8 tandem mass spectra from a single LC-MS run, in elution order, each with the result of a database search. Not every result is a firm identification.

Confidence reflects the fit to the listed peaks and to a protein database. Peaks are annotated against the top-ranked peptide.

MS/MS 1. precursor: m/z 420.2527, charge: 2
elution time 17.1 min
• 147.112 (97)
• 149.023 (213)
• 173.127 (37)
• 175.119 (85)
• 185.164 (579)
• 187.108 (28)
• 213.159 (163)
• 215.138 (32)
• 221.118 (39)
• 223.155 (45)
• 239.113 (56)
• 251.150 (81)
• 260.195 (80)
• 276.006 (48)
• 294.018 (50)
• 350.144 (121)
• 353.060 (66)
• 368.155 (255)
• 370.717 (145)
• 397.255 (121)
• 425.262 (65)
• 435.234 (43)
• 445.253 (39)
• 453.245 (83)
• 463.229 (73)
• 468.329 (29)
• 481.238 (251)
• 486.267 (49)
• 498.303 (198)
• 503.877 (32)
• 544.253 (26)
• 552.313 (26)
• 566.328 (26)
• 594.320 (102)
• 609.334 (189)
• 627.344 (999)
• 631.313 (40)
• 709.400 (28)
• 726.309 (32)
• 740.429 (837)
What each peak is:
627.34,y5
740.43,y6
185.16,a2
368.16,internal-ETH
481.24,internal-LETH
498.30,y4
609.33,y5-H2O
213.16,b2
370.72,y6++
350.14,internal-ETH-H2O
397.26,y3
147.11,y1
251.15,internal-HI
260.20,y2
239.11,internal-TH
223.16,internal-HI-CO
Rank 1: VLETHIK
Chance of being right: 0.99

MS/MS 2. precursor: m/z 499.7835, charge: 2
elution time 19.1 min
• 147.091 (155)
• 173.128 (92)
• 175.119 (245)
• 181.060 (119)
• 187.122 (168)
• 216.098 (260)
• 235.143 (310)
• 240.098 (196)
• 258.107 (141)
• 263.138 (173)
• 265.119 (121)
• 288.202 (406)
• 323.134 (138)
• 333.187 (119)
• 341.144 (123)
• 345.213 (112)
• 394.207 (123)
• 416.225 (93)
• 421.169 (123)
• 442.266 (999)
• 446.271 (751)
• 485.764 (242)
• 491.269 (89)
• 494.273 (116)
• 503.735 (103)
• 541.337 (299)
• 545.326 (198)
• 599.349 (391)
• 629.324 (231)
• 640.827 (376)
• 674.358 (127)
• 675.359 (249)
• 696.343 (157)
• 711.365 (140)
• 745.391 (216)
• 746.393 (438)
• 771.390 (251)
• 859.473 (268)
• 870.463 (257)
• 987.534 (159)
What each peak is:
288.20,y2
870.46,y7
175.12,y1
629.32,y5
711.37,b6
491.27,p-NH3++
Rank 1: KQLPEDIR
Chance of being right: 0.75

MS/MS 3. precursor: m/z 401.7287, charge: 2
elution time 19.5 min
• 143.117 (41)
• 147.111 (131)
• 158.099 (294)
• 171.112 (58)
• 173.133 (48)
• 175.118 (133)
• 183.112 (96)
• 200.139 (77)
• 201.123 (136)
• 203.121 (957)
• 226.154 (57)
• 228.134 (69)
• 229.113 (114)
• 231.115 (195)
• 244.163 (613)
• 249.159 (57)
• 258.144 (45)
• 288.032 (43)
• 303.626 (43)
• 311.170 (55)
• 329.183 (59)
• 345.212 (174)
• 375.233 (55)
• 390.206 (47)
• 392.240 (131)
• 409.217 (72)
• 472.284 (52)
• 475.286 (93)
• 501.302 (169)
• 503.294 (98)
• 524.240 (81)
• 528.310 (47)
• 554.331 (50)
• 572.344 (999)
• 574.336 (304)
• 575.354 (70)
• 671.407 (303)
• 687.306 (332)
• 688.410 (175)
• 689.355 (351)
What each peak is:
572.34,y6
203.12,a2
244.16,y2
671.41,y7
231.12,b2
345.21,y3
501.30,y5
201.12,internal-VT
147.11,y1
183.11,internal-VT-H2O
228.13,internal-VAG
329.18,internal-AGVT
171.11,internal-VA
226.15,y2-H2O
554.33,y6-H2O
258.14,internal-GVT
143.12,internal-VA-CO
Rank 1: MVAGVTPK
Chance of being right: 0.99

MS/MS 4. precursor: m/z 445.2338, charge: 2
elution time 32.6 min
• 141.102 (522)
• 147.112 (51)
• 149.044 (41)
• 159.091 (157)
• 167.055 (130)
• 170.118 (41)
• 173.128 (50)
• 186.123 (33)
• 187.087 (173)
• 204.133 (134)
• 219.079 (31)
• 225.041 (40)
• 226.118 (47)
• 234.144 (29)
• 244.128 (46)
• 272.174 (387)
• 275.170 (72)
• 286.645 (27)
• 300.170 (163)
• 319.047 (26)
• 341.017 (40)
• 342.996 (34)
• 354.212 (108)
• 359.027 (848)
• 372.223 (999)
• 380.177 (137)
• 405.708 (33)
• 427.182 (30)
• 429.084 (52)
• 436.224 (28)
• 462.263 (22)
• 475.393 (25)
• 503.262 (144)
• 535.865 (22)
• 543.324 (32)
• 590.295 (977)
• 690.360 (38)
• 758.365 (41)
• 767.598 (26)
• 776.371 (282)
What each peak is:
372.22,y4
590.30,y6
272.17,a2
776.37,y7
300.17,b2
159.09,immonium W
503.26,y5
380.18,y7-NH3++
204.13,y2
354.21,y4-H2O
275.17,y3
147.11,y1
226.12,internal-PAG
758.37,y7-H2O
186.12,y2-H2O
219.08,internal-SM
436.22,p-H2O++
286.65,y6-H2O++
Rank 1: LWSMPAGK
Chance of being right: 0.99

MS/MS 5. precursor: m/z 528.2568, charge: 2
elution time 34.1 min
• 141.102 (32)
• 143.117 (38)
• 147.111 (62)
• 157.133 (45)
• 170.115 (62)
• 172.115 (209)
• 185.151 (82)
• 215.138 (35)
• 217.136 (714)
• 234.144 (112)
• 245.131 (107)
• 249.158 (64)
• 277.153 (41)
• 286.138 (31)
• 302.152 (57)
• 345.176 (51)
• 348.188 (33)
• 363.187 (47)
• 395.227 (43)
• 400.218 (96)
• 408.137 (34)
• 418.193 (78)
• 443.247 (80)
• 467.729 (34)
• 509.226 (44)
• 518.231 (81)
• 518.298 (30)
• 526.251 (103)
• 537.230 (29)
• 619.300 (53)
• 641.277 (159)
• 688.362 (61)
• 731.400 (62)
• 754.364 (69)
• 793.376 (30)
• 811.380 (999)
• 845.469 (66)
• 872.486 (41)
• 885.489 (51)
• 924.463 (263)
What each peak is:
811.38,y7
217.14,a2
924.46,y8
641.28,y5
234.14,y2
245.13,b2
526.25,y4
754.36,y6
147.11,y1
302.15,b3
345.18,y3-H2O
363.19,y3
509.23,y4-NH3
408.14,internal-DYE
286.14,internal-GLD
793.38,y7-H2O
Rank 1: MLGLDYESK
Chance of being right: 0.99

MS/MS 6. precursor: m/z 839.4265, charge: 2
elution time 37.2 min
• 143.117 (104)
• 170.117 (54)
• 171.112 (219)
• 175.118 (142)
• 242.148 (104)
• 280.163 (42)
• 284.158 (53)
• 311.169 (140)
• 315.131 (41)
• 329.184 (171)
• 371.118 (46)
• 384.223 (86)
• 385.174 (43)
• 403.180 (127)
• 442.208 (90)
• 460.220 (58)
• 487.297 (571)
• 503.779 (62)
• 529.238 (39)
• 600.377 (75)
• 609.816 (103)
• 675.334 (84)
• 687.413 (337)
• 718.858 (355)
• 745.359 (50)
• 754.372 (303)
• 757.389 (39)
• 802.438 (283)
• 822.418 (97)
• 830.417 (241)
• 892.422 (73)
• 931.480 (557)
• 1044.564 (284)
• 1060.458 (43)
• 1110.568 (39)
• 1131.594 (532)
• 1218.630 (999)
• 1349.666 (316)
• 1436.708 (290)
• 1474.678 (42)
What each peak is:
1218.63,y11
487.30,y4
931.48,y8
1131.59,y10
718.86,y13++
687.41,y6
1349.67,y12
754.37,y14++
1436.71,y13
1044.56,y9
802.44,y7
830.42,p-H2O++
171.11,b2
329.18,b4
175.12,y1
311.17,b4-H2O
242.15,b3
143.12,a2
609.82,y11++
442.21,b5-H2O
675.33,y12++
600.38,y5
460.22,b5
745.36,y14-H2O++
1060.46,b11-H2O
529.24,b6-H2O
Rank 1: GLASMSSLEDSLPSKR
Chance of being right: 0.99

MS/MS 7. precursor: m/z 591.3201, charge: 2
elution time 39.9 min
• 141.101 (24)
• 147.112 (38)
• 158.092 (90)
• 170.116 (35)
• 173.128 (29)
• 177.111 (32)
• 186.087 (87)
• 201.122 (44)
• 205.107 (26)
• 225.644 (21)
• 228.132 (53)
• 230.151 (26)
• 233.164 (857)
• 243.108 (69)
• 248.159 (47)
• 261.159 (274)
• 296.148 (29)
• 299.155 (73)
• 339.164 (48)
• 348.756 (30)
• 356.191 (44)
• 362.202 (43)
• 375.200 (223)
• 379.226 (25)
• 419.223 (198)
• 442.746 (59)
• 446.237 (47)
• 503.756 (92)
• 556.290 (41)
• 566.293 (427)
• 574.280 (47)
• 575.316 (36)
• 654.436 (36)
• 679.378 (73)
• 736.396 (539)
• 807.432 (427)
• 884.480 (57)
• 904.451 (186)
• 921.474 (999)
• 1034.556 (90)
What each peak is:
921.47,y9
233.16,a2
736.40,y7
807.43,y8
566.29,y5
261.16,b2
375.20,b3
419.22,y4
904.45,y9-NH3
158.09,internal-NA-CO
1034.56,y10
186.09,internal-NA
679.38,y6
243.11,internal-NAG
228.13,internal-LN
248.16,y2
446.24,b4
356.19,internal-LNAG
362.20,y3
147.11,y1
230.15,y2-H2O
Rank 1: FLNAGIFGNTK
Chance of being right: 0.99

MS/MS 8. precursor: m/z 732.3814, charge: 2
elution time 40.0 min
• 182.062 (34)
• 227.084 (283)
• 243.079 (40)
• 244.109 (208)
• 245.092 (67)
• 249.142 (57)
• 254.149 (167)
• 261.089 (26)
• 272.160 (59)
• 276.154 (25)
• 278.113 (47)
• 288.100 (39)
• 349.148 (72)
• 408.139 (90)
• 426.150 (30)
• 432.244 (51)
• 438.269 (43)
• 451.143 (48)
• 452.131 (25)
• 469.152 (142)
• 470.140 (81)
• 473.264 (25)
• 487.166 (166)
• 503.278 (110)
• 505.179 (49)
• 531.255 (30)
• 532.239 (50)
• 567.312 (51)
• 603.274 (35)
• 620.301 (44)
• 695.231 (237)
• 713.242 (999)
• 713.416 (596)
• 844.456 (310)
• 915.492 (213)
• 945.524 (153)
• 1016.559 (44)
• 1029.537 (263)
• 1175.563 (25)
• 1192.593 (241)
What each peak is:
713.42,y7
844.46,y8
1029.54,y10
1192.59,y11
915.49,y9
254.15,b3-H2O
503.28,y5
349.15,internal-YNA
272.16,b3
432.24,y4
567.31,internal-PLAGVE
532.24,b5-NH3
278.11,internal-YN
620.30,b6
438.27,internal-PLAGV
603.27,b6-NH3
531.26,b5-H2O
1175.56,y11-NH3
276.15,y2
Rank 1: ASIYNAMPLAGVEK
Chance of being right: 0.99

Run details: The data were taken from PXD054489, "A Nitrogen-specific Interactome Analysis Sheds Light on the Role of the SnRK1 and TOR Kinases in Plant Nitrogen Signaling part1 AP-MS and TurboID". Taxon: Arabidopsis thaliana. Sample conditions: strain: PSB-D cell culture; material: cell suspension culture cells. The digestion used trypsin. What were the spectra measured on? Q Exactive.